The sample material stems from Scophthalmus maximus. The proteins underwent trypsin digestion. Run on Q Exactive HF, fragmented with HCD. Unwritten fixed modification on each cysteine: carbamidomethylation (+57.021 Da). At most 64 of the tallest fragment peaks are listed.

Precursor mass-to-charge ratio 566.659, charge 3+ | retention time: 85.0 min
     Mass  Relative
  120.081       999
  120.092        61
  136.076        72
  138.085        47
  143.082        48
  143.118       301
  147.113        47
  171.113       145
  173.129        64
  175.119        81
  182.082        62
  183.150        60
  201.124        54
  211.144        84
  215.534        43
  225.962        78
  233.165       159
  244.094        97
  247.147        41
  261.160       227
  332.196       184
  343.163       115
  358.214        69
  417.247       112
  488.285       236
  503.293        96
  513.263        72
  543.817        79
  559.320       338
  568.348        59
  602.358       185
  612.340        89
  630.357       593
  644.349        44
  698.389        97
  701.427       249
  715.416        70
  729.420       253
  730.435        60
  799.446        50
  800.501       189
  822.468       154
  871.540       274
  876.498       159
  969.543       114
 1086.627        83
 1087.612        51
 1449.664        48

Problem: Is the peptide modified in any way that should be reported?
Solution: No reportable modification.

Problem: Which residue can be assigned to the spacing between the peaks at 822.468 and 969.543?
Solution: That is a gap of 147.075, so it matches phenylalanine (F) (residue mass 147.068).

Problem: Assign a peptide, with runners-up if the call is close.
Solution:
* GIDQVVPLFVAAALER	99%

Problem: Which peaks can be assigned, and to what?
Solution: [(120.081, "immonium F"), (630.357, "y_6"), (559.320, "y_5"), (143.118, "a_2"), (729.420, "y_7"), (488.285, "y_4"), (876.498, "y_8"), (822.468, "b_8"), (171.113, "b_2"), (343.163, "internal-DQV"), (969.543, "b_9"), (417.247, "y_3"), (244.094, "internal-DQ"), (612.340, "b_6"), (211.144, "internal-PL"), (1086.627, "y_10"), (175.119, "y_1"), (543.817, "y_10++"), (513.263, "b_5"), (358.214, "internal-PLF"), (183.150, "internal-PL-CO"), (143.082, "internal-AA")]
Apparently also in the isolation window: FLAVVVSALGR (2+), giving b_2 261.160, b_3 332.196, y_5 503.293, y_6 602.358, y_7 701.427, y_8 800.501, y_9 871.540